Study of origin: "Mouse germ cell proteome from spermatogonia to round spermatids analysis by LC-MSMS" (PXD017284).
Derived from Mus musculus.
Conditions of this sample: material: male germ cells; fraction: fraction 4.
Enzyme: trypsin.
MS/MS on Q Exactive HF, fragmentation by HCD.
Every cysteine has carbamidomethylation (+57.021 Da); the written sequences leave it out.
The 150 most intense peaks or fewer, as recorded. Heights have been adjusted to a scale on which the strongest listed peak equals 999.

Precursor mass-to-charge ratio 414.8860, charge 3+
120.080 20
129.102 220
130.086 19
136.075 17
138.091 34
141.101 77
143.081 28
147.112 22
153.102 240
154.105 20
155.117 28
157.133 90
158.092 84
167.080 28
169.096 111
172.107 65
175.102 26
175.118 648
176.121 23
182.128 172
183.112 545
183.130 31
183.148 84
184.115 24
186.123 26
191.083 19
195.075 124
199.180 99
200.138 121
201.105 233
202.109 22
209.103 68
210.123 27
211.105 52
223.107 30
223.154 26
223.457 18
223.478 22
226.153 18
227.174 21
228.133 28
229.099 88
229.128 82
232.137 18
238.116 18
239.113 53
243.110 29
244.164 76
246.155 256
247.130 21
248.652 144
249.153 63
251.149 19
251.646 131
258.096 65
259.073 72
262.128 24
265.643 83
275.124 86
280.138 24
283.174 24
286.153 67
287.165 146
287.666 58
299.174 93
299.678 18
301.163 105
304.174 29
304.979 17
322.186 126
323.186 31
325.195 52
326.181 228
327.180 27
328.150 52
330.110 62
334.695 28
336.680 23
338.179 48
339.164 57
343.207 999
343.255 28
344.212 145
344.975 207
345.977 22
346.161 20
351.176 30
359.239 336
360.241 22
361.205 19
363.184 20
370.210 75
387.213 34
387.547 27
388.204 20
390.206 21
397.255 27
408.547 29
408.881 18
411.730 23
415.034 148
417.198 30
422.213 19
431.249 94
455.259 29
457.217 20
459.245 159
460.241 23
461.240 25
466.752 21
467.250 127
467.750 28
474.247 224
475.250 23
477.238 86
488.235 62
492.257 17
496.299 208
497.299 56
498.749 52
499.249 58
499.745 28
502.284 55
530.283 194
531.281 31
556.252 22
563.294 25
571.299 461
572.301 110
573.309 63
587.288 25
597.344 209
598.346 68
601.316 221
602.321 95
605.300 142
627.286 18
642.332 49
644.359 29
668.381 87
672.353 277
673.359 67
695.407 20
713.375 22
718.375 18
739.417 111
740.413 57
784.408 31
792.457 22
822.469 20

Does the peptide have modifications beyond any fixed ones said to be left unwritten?
None.

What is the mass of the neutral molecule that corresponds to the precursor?
Using (m/z − 1.00728) × 3, the mass is 1241.636 Da.

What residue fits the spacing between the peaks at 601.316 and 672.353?
Here the gap is 71.037, a match for alanine (A) with its residue mass of 71.037.

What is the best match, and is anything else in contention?
#1 ALHHAAAPMPAR - 99%

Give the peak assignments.
175.12 y1, 246.16 y2, 343.21 y3, 172.11 y3²⁺, 474.25 y4, 571.30 y5, 286.15 y5²⁺, 642.33 y6, 713.38 y7, 784.41 y8, 461.24 y9²⁺, 322.19 b3, 459.25 b4, 530.28 b5, 265.64 b5²⁺, 601.32 b6, 301.16 b6²⁺, 672.35 b7, 336.68 b7²⁺, 499.25 b10²⁺, 158.09 y1-NH3, 229.13 y2-NH3, 325.20 y3-H2O, 326.18 y3-NH3, 457.22 y4-NH3, 304.17 b3-H2O, 157.13 a2, 431.25 a4, 502.28 a5, 644.36 a7, 141.10 internal-AP-CO, 143.08 internal-AA, 169.10 internal-AP, 201.11 internal-PM-CO, 209.10 internal-HA, 223.15 internal-LH-CO, 229.10 internal-PM, 247.13 internal-HH-CO, 251.15 internal-LH, 275.12 internal-HH, 280.14 internal-HAA, 346.16 internal-HHA, 351.18 internal-HAAA, 388.20 internal-LHH, 417.20 internal-HHAA, 176.12 y1 13C, 202.11 internal-PM-CO 13C, 323.19 b3 13C, 344.21 y3 13C, 475.25 y4 13C, 531.28 b5 13C, 572.30 y5 13C, 573.31 y5 13C2, 602.32 b6 13C, 673.36 b7 13C

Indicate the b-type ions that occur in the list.
b3, b4, b5, b6, b7 and b10.